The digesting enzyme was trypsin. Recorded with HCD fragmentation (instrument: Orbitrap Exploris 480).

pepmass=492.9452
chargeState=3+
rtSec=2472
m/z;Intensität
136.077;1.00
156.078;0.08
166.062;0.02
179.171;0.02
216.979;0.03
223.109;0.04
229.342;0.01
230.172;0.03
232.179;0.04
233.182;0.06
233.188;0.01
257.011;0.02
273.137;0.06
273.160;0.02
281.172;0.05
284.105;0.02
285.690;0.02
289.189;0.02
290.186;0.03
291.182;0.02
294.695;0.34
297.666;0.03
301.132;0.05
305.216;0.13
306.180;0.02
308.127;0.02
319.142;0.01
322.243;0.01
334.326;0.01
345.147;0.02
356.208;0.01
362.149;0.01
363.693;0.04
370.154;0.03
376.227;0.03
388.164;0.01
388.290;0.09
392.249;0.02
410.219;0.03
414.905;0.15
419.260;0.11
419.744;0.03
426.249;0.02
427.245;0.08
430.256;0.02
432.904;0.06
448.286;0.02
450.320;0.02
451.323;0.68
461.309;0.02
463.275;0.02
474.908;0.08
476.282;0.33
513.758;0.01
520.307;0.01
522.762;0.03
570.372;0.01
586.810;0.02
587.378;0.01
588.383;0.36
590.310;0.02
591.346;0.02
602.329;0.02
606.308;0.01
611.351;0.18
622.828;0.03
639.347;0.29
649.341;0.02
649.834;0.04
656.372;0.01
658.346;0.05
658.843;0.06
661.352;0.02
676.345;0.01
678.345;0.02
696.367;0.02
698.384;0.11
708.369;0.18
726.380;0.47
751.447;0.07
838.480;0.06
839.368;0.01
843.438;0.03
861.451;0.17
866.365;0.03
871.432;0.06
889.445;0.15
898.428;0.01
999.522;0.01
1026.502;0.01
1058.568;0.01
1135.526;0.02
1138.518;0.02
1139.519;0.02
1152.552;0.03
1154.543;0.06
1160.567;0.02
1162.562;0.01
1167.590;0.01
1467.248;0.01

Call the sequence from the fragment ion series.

The precursor appears at m/z 492.9452 with charge 3+; its neutral mass is 1475.814 Da.

In the y series, reading runs from the C-terminus and begins at water plus a proton (19.018):
y1 451.323: +432.305 = K(+304.21)
y2 588.383: +137.060 = H
y3 751.447: +163.064 = Y
y4 838.480: +87.033 = S
y6 1058.568: +220.088 = a gap consistent with G + Y
Gap between the last y ion and the whole peptide (MH+): 418.25 = N with the terminal +304.21

Series: b; read from: N-terminus; start: a proton (1.007):
b1 419.260: +418.253 = N with the terminal +304.21
b2 476.282: +57.022 = G
b3 639.347: +163.065 = Y
b4 726.380: +87.033 = S
b5 889.445: +163.065 = Y
b6 1026.502: +137.057 = H
Last b -> MH+ - H2O (whole peptide): 432.31 = K(+304.21)

[TMTpro]-NGYSYHK[TMTpro], calculated mass 1475.802 Da, is the peptide that was matched.

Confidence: secure
Peak identities: 451.32 y1+ | 588.38 y2+ | 294.70 y2++ | 751.45 y3+ | 376.23 y3++ | 838.48 y4+ | 419.74 y4++ | 1058.57 y6+ | 419.26 b1+ | 476.28 b2+ | 639.35 b3+ | 726.38 b4+ | 889.45 b5+ | 1026.50 b6+ | 513.76 b6++ | 570.37 y2-H2O+ | 708.37 b4-H2O+ | 871.43 b5-H2O+ | 448.29 a2+ | 611.35 a3+ | 698.38 a4+ | 861.45 a5+ | 273.14 internal YH-CO | 301.13 internal YH | 308.13 internal GYS | 370.15 internal SYH-H2O | 388.16 internal SYH | 136.08 imm. Y | 305.22 intact tag